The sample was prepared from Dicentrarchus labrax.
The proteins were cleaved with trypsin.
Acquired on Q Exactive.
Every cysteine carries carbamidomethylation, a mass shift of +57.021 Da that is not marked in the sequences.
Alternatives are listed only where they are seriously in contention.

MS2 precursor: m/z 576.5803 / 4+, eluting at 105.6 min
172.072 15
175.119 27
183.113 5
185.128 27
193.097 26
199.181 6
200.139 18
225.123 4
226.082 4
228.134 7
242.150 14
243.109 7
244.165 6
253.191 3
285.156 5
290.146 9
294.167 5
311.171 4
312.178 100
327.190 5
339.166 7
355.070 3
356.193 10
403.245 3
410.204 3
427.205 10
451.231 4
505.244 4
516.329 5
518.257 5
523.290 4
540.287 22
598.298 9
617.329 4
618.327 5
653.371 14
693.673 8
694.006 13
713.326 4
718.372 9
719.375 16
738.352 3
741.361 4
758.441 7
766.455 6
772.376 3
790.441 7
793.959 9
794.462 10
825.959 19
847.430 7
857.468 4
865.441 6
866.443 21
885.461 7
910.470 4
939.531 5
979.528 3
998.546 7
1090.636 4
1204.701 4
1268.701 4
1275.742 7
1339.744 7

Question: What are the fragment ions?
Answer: 175.12 is y(1), 312.18 is y(2), 427.21 is y(3), 540.29 is y(4), 653.37 is y(5), 327.19 is y(5)^2+, 766.46 is y(6), 1090.64 is y(10), 790.44 is y(14)^2+, 185.13 is b(2), 294.17 is y(2)-H2O, 758.44 is y(14)-CH4SO^2+, 523.29 is b(5)-NH3, 200.14 is int. NI-CO, 228.13 is int. NI, 242.15 is int. LQ, 243.11 is int. QN, 356.19 is int. LQN

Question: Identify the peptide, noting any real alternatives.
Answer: LALQNIASM(+15.99)VRPGGILIIDHR
Match confidence: 99%
Runners-up: -